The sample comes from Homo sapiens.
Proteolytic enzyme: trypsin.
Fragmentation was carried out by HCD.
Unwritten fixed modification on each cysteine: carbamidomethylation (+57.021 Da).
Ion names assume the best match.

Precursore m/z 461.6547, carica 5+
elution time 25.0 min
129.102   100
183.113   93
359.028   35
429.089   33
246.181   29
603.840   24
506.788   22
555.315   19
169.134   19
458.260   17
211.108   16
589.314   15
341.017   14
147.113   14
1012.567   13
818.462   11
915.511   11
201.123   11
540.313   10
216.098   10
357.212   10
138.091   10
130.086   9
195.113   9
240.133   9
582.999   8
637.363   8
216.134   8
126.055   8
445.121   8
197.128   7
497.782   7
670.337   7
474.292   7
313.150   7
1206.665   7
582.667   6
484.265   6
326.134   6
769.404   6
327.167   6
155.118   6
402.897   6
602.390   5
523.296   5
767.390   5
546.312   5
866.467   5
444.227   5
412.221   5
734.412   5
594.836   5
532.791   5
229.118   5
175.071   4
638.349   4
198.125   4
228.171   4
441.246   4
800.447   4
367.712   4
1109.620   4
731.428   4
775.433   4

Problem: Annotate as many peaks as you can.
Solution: 129.102 is y1-H2O | 246.181 is y2 | 603.840 is y11 2+ | 506.788 is y9 2+ | 555.315 is y10 2+ | 458.260 is y8 2+ | 211.108 is b2-H2O | 589.314 is b11-H2O 2+ | 147.113 is y1 | 1012.567 is y9 | 818.462 is y7 | 915.511 is y8 | 201.123 is a2 | 540.313 is internal PVSQK | 357.212 is y3-H2O | 130.086 is y1-NH3 | 582.999 is y16 3+ isotope | 637.363 is internal PVSQKP | 497.782 is y9-H2O 2+ | 670.337 is internal PSEKVE | 474.292 is y4 | 1206.665 is y11 | 582.667 is y16 3+ | 326.134 is b3-H2O | 402.897 is y11 3+ | 602.390 is y5 | 546.312 is y10-H2O 2+ | 412.221 is internal PVSQ | 594.836 is y11-H2O 2+ | 229.118 is b2 | 638.349 is internal PPSEKV | 228.171 is y2-H2O | 441.246 is internal SQKP | 800.447 is y7-H2O | 1109.620 is y10 | 731.428 is y6 | 775.433 is y14 2+

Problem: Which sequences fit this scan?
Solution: EVDSKPVSQKPPPPSEKVEVK
Probability correct: 99%

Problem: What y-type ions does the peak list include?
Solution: y1, y2, y4, y5, y6, y7, y8, y9, y10, y11, y14 and y16.

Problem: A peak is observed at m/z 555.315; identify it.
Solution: The peak at m/z 555.315 is y10 2+: the last 10 residues (PPPSEKVEVK), charge 2+.